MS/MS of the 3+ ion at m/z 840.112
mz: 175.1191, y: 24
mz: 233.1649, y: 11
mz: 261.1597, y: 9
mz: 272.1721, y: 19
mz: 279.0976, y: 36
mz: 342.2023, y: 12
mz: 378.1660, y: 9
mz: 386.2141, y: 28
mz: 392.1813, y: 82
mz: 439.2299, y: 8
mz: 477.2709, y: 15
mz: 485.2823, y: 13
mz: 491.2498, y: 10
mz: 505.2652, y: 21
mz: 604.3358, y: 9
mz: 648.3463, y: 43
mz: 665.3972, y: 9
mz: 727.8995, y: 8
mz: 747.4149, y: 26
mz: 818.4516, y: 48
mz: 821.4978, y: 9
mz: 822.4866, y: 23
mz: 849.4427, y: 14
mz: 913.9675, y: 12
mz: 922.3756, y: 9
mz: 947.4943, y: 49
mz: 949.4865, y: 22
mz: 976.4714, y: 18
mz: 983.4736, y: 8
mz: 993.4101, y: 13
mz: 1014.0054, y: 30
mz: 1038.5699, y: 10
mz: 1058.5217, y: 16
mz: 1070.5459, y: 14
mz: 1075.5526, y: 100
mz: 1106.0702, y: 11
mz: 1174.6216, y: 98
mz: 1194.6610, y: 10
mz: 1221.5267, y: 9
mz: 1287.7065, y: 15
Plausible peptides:
  M(ox)IFHANPGVIDLGVNIDHVATLR (prob. 60%)
Interpreted peaks: 175.1191 = y1; 1038.5699 = y9; 1194.6610 = y11; 983.4736 = b9
Probable second peptide in the scan: YDLIVQEAVYVNPR [z=2] - 272.1721 = y2; 279.0976 = b2; 386.2141 = y3; 392.1813 = b3; 485.2823 = y4; 505.2652 = b4; 604.3358 = b5; 648.3463 = y5; 747.4149 = y6; 818.4516 = y7; 947.4943 = y8; 1075.5526 = y9; 1174.6216 = y10; 1287.7065 = y11

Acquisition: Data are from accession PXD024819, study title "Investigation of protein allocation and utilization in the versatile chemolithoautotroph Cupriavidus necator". The biological source of the sample is Cupriavidus necator H16. Sample conditions: strain: H16 (DSM 428); genome: GCA_000009285.2; material: whole cells; setting: chemostat steady state; medium: minimal medium, ammonium limitation (fructose carbon source); dilution rate: 0.25 per hour. Peptides were produced with trypsin as the protease. The mass spectrometer used was Q Exactive HF, with HCD as the fragmentation method.